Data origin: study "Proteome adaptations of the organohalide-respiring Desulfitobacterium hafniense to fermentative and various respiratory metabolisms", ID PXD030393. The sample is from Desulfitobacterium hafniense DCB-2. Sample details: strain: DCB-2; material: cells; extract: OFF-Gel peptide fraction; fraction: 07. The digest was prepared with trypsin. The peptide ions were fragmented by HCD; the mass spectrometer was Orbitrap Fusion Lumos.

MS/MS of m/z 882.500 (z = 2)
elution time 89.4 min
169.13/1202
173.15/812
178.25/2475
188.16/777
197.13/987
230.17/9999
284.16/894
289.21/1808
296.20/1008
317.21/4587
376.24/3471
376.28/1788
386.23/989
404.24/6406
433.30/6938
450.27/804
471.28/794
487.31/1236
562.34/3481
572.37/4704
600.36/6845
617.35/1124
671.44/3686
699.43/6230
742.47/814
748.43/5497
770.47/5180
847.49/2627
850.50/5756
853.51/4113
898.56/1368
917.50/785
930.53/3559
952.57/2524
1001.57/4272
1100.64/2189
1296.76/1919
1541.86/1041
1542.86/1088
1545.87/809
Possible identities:
1. [+229.1629]-SSPVVAM[+15.9949]VWEGK[+229.1629]: 0.99
Elemental formula: C74[13C]8H132N16[15N]2O22S
Calculated monoisotopic mass: 1762.9693 Da
Bond coverage: 10 of 11
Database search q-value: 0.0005
From protein: Nucleoside diphosphate kinase (ndk, B8FZD1)
Residues: 67-78
Organism: Desulfitobacterium hafniense
Precursor neutral mass: 1762.985 Da
What each peak is:
169.13	internal PV-CO
197.13	internal PV
230.17	cleaved tag
284.16	internal SPV
289.21	a1
296.20	internal PVV
317.21	b1
376.24	a2
376.28	y1
386.23	b2-H2O
404.24	b2
433.30	y2
562.34	y3
572.37	a4
600.36	b4
671.44	a5
699.43	b5
742.47	a6
748.43	y4
770.47	b6
847.49	y5
850.50	precursor-CH4SO++
853.51	b7-CH4SO
917.50	b7
930.53	y6-CH4SO
952.57	b8-CH4SO
1001.57	y7-CH4SO
1100.64	y8-CH4SO
1296.76	y10-CH4SO